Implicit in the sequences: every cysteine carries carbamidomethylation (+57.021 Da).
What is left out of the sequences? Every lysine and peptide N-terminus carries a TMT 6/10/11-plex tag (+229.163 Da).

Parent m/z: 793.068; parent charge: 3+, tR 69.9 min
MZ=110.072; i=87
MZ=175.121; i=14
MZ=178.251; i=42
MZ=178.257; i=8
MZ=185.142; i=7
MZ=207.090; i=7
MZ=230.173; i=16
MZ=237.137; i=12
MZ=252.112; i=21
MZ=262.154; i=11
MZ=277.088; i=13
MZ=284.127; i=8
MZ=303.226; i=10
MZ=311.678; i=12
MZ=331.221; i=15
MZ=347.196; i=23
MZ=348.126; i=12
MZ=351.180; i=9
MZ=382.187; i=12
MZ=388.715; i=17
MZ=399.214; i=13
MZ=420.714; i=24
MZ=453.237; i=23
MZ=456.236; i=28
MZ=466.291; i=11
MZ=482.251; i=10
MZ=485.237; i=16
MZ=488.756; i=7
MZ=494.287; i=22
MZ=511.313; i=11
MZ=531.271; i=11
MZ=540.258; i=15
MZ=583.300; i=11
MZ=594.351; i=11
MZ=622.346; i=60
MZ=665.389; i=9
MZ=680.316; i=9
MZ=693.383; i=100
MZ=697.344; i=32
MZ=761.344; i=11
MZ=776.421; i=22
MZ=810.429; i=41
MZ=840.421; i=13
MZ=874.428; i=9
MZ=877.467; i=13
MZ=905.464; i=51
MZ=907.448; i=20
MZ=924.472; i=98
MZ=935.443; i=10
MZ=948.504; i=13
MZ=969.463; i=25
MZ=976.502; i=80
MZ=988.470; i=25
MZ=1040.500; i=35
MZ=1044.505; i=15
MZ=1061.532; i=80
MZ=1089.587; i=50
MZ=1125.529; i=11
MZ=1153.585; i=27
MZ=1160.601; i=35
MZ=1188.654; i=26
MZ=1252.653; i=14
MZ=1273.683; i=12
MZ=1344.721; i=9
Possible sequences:
1. TYQAM[Oxidation]EALVHNLNTM[Oxidation]HSR | near certain
PTMs: oxidation on M5 and oxidation on M15
Chemical formula: C97[13C]4H162N29[15N]O32S2
Bonds covered: 15 of 17
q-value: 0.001
From protein: Anaerobic ribonucleoside-triphosphate reductase (Dhaf_0351, B8G1P5)
Location: 334-351
Organism: Desulfitobacterium hafniense
Neutral mass: 2376.182 Da
Order taken from the database: N13-M15
Fragment ions:
MZ=110.072; i=87; ion=immonium H
MZ=175.121; i=14; ion=y1
MZ=178.251; i=42; ion=none
MZ=178.257; i=8; ion=none
MZ=185.142; i=7; ion=none
MZ=207.090; i=7; ion=none
MZ=230.173; i=16; ion=tag ion
MZ=237.137; i=12; ion=none
MZ=252.112; i=21; ion=none
MZ=262.154; i=11; ion=y2
MZ=277.088; i=13; ion=none
MZ=284.127; i=8; ion=none
MZ=303.226; i=10; ion=a1
MZ=311.678; i=12; ion=none
MZ=331.221; i=15; ion=b1
MZ=347.196; i=23; ion=none
MZ=348.126; i=12; ion=int. AM[Oxidation]E
MZ=351.180; i=9; ion=int. VHN
MZ=382.187; i=12; ion=y3-NH3
MZ=388.715; i=17; ion=none
MZ=399.214; i=13; ion=y3
MZ=420.714; i=24; ion=none
MZ=453.237; i=23; ion=none
MZ=456.236; i=28; ion=none
MZ=466.291; i=11; ion=a2
MZ=482.251; i=10; ion=y4-CH4SO
MZ=485.237; i=16; ion=none
MZ=488.756; i=7; ion=none
MZ=494.287; i=22; ion=b2
MZ=511.313; i=11; ion=none
MZ=531.271; i=11; ion=none
MZ=540.258; i=15; ion=none
MZ=583.300; i=11; ion=y5-CH4SO
MZ=594.351; i=11; ion=a3
MZ=622.346; i=60; ion=b3
MZ=665.389; i=9; ion=a4
MZ=680.316; i=9; ion=none
MZ=693.383; i=100; ion=b4
MZ=697.344; i=32; ion=y6-CH4SO
MZ=761.344; i=11; ion=y6
MZ=776.421; i=22; ion=b5-CH4SO
MZ=810.429; i=41; ion=y7-CH4SO
MZ=840.421; i=13; ion=b5
MZ=874.428; i=9; ion=y7
MZ=877.467; i=13; ion=none
MZ=905.464; i=51; ion=b6-CH4SO
MZ=907.448; i=20; ion=none
MZ=924.472; i=98; ion=y8-CH4SO
MZ=935.443; i=10; ion=none
MZ=948.504; i=13; ion=none
MZ=969.463; i=25; ion=b6
MZ=976.502; i=80; ion=b7-CH4SO
MZ=988.470; i=25; ion=y8
MZ=1040.500; i=35; ion=b7
MZ=1044.505; i=15; ion=none
MZ=1061.532; i=80; ion=y9-CH4SO
MZ=1089.587; i=50; ion=b8-CH4SO
MZ=1125.529; i=11; ion=y9
MZ=1153.585; i=27; ion=b8
MZ=1160.601; i=35; ion=y10-CH4SO
MZ=1188.654; i=26; ion=b9-CH4SO
MZ=1252.653; i=14; ion=b9
MZ=1273.683; i=12; ion=y11-CH4SO
MZ=1344.721; i=9; ion=y12-CH4SO

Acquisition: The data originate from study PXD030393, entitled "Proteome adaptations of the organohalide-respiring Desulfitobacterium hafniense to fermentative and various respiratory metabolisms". Origin (species): Desulfitobacterium hafniense DCB-2. Recorded for this sample: strain: DCB-2; material: cells; extract: OFF-Gel peptide fraction; fraction: 10. Proteins were digested with trypsin. Setup: Orbitrap Fusion Lumos, HCD.